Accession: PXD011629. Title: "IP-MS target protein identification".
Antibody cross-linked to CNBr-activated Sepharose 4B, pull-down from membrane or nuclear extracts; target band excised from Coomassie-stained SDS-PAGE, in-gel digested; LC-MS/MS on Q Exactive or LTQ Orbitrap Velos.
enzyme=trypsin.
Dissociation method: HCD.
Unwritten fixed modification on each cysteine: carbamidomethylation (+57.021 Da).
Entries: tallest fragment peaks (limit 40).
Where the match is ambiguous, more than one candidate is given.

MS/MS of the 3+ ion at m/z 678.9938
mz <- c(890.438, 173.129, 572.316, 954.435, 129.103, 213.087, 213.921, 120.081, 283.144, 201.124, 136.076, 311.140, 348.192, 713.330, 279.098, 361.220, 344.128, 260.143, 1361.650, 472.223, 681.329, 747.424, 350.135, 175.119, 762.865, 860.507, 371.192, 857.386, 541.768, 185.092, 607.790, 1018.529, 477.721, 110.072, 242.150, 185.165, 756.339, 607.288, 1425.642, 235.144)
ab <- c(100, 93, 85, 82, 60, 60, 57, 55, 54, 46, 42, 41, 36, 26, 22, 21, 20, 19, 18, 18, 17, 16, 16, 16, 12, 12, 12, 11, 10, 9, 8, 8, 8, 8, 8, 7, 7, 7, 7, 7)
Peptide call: SIFYVPDMKPSM(ox)FDVSR - 0.99
Precursor mass error: +0.2 ppm | Share of listed intensity explained: 73% | Bond coverage: 10 of 16 | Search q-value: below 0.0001 | Species: Homo sapiens
Labelled peaks: 175.119 -> y1 | 361.220 -> y3 | 857.386 -> y7 | 954.435 -> y8 | 477.721 -> y8(2+) | 541.768 -> y9(2+) | 607.288 -> y10(2+) | 1425.642 -> y12 | 713.330 -> y12(2+) | 762.865 -> y13(2+) | 201.124 -> b2 | 348.192 -> b3 | 890.438 -> y8-CH4SO | 1018.529 -> y9-CH4SO | 1361.650 -> y12-CH4SO | 681.329 -> y12-CH4SO(2+) | 173.129 -> a2 | 185.092 -> int. PS | 213.087 -> int. PD | 260.143 -> int. MK | 283.144 -> int. FY-CO | 311.140 -> int. FY | 344.128 -> int. PDM | 472.223 -> int. PDMK | 120.081 -> Imm-F | 136.076 -> Imm-Y | 607.790 -> y10(2+) M+1